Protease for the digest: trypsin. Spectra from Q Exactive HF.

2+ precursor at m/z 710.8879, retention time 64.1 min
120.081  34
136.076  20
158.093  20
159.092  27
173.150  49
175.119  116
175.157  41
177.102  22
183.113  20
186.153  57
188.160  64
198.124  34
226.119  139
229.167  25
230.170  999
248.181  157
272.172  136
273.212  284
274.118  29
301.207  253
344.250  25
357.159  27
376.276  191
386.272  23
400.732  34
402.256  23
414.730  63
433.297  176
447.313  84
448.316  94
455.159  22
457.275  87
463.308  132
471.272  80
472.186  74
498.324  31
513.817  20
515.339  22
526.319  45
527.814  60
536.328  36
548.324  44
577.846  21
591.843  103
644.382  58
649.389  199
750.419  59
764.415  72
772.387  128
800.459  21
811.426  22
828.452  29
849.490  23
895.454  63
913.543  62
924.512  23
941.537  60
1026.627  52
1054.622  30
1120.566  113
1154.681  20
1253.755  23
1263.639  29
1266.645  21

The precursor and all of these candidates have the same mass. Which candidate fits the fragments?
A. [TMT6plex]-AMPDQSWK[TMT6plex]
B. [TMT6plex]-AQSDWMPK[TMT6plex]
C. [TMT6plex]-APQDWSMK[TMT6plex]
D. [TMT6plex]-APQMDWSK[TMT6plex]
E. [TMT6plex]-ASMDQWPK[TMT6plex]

D
Number of matched b and y ions: 5 for A, 3 for B, 5 for C, 9 for D and 3 for E.

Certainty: very strong, 99%
Fragment annotation:
159.092 → immonium W
230.170 → whole tag
273.212 → a1
301.207 → b1
357.159 → internal-PQM
376.276 → y1
463.308 → y2
472.186 → internal-PQMD
498.324 → a3
526.319 → b3
649.389 → y3
764.415 → y4
772.387 → b5
895.454 → y5
1120.566 → y7
Probable second peptide in the scan: [TMT6plex]-RPNSGSLIQVVTTDGK[TMT6plex] (3+, m/z 710.75): y2 433.297, y3 548.324, y5 750.419, b6 828.452, y6 849.490, b7 941.537, b8 1054.622